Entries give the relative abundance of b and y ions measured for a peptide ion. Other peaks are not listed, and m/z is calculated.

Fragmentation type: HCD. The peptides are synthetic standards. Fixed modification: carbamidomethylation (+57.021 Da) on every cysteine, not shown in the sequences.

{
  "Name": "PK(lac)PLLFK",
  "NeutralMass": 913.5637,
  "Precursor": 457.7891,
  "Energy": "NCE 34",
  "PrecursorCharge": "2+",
  "masses": [147.113,294.181,298.176,395.229,407.265,508.313,520.349,617.402,621.397,817.518],
  "heights": [57,38,100,7,16,45,7,59,18,15],
  "assignment": ["y1","y2","b2","b3","y3","b4","y4","y5","b5","y6"]
}

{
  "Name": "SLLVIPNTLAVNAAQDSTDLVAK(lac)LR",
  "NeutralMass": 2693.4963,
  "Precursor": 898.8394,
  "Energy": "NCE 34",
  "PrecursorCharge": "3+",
  "masses": [175.119,201.123,288.203,314.207,386.258,413.276,488.319,526.360,559.356,658.425,771.509,838.503,886.536,951.587,987.583,1022.624,1074.615,1085.079,1121.693,1141.621,1189.642,1317.701,1388.738,1459.775,1573.818,1672.886,1743.924,1857.008],
  "heights": [17,49,17,100,1,60,19,11,45,28,24,2,24,2,17,2,31,2,2,1,40,27,24,10,23,8,8,1],
  "assignment": ["y1","b2","y2","b3","y6++","b4","y3","b5","y4","y5","y6","b8","y7","b9","y8","b10","y9","y20++","b11","y21++","y10","y11","y12","y13","y14","y15","y16","y17"]
}

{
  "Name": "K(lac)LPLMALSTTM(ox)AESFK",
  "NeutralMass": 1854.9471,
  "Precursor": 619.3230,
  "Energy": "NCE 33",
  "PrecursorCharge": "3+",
  "masses": [147.113,294.181,314.207,363.715,381.213,411.260,415.192,510.256,524.344,581.293,655.385,726.422,728.328,829.376,839.506,930.424,1017.456,1130.540,1201.577,1332.617],
  "heights": [34,28,43,8,40,15,9,19,29,34,50,100,29,40,8,29,50,8,6,5],
  "assignment": ["y1","y2","b2","b6++","y3","b3","y7++","y4","b4","y5","b5","b6","y6","y7","b7","y8","y9","y10","y11","y12"]
}

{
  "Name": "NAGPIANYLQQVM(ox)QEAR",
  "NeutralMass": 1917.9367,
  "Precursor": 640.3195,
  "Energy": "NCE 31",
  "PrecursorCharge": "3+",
  "masses": [175.119,186.087,188.103,246.156,325.650,375.184,453.246,503.257,524.283,559.785,638.326,641.316,650.293,698.338,749.361,801.389,838.925,877.420,902.954,914.473,1005.478,1170.590,1281.626,1395.669,1466.706],
  "heights": [100,100,2,36,18,46,36,48,14,7,23,45,60,10,64,43,16,51,14,2,40,7,7,5,5],
  "assignment": ["y1","b2","y3++","y2","y5++","y6++","b5","y4","b6","y9++","b7","y10++","y5","y11++","y6","b8","y14++","y7","y16++","b9","y8","b11","y10","y11","y12"]
}

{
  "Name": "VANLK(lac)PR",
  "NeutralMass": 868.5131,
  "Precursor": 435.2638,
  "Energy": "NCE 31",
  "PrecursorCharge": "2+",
  "masses": [171.113,175.119,272.172,285.156,293.190,348.208,385.730,398.240,472.288,585.372,598.356,695.409],
  "heights": [1,24,64,24,4,25,1,10,48,100,1,3],
  "assignment": ["b2","y1","y2","b3","y4++","b6++","y6++","b4","y3","y4","b5","b6"]
}

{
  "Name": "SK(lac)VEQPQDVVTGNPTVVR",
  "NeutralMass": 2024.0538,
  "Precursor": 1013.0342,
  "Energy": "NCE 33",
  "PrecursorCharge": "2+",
  "masses": [175.119,274.187,288.155,373.256,387.224,516.266,571.356,644.325,742.421,843.468,1041.605,1156.632,1284.691,1381.743,1509.802,1638.845],
  "heights": [29,7,52,4,34,16,19,7,11,20,15,14,5,100,7,11],
  "assignment": ["y1","y2","b2","y3","b3","b4","y5","b5","y7","y8","y10","y11","y12","y13","y14","y15"]
}

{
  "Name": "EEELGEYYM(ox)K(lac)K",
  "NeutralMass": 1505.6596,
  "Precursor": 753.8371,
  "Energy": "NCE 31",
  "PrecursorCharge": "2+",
  "masses": [147.113,259.092,347.229,388.135,494.264,501.219,657.328,687.283,820.391,949.434,1006.455,1119.539,1248.582],
  "heights": [79,100,45,62,86,6,88,11,70,20,98,38,7],
  "assignment": ["y1","b2","y2","b3","y3","b4","y4","b6","y5","y6","y7","y8","y9"]
}

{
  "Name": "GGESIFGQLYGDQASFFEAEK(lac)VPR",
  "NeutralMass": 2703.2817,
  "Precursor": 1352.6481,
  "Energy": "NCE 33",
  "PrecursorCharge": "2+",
  "masses": [115.050,175.119,244.093,272.172,331.125,371.240,444.209,571.356,591.277,700.399,771.436,776.357,889.441,900.479,1047.547,1052.505,1194.615,1281.647,1352.684,1480.743,1595.770,1652.792,1815.855,1928.939],
  "heights": [4,28,22,100,24,27,11,41,8,21,49,13,6,32,41,7,38,79,49,42,19,91,62,26],
  "assignment": ["b2","y1","b3","y2","b4","y3","b5","y4","b6","y5","y6","b8","b9","y7","y8","b10","y9","y10","y11","y12","y13","y14","y15","y16"]
}

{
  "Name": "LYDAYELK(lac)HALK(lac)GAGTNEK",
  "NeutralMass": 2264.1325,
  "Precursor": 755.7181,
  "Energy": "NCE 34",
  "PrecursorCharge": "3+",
  "masses": [147.113,276.155,277.155,390.198,392.182,438.725,463.219,491.246,548.267,599.315,603.295,619.305,626.282,676.326,699.373,755.325,755.915,820.436,868.409,876.442,901.968,937.486,938.478,989.526,995.000,995.499,1060.563,1068.525,1076.531,1197.622,1205.584,1276.621,1389.705,1397.738,1510.822,1639.865],
  "heights": [21,14,35,24,58,4,9,12,39,22,3,19,2,100,23,26,24,17,2,55,23,18,11,39,45,50,56,3,12,70,4,10,6,21,8,2],
  "assignment": ["y1","y2","b2","y3","b3","y8++","b4","y4","y5","y11++","b9++","y6","b5","y7","y12++","b6","y13++","y14++","b7","y8","y15++","y16++","b16++","y9","y17++","b17++","y10","b8","y18++","y11","b9","b10","b11","y12","y13","y14"]
}

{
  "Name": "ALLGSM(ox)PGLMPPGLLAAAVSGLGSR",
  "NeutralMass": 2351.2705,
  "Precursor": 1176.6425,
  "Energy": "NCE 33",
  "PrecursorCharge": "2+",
  "masses": [175.119,185.128,576.310,683.396,817.453,888.490,987.500,1001.574,1171.679,1268.732,1365.785,1496.825,1763.984],
  "heights": [11,3,8,34,4,5,4,7,7,15,100,8,17],
  "assignment": ["y1","b2","y6","y15++","y9","y10","b10","y11","y13","y14","y15","y16","y19"]
}

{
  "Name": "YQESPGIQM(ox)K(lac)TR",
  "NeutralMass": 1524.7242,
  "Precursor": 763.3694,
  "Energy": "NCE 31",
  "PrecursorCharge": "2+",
  "masses": [175.119,276.167,292.129,421.172,476.283,508.204,509.771,553.287,605.257,617.808,623.318,662.278,681.838,751.377,864.461,903.421,921.482,1018.535,1105.567,1234.610],
  "heights": [29,17,100,54,6,7,54,8,2,7,9,2,10,24,3,11,22,71,21,42],
  "assignment": ["y1","y2","b2","b3","y3","b4","y8++","y9++","b5","y10++","y4","b6","y11++","y5","y6","b8","y7","y8","y9","y10"]
}

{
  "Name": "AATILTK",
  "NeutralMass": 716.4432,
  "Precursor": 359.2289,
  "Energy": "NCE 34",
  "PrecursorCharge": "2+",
  "masses": [143.081,147.113,248.160,361.245,474.329],
  "heights": [7,91,100,30,24],
  "assignment": ["b2","y1","y2","y3","y4"]
}

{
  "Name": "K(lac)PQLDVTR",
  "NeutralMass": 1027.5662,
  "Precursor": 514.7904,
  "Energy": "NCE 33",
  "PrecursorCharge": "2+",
  "masses": [175.119,276.167,298.176,366.206,375.235,377.211,414.732,426.235,490.262,539.319,603.346,654.346,731.405,753.414,828.457],
  "heights": [23,8,14,1,19,2,65,13,23,2,36,3,49,6,100],
  "assignment": ["y1","y2","b2","y6++","y3","b6++","y7++","b3","y4","b4","y5","b5","y6","b6","y7"]
}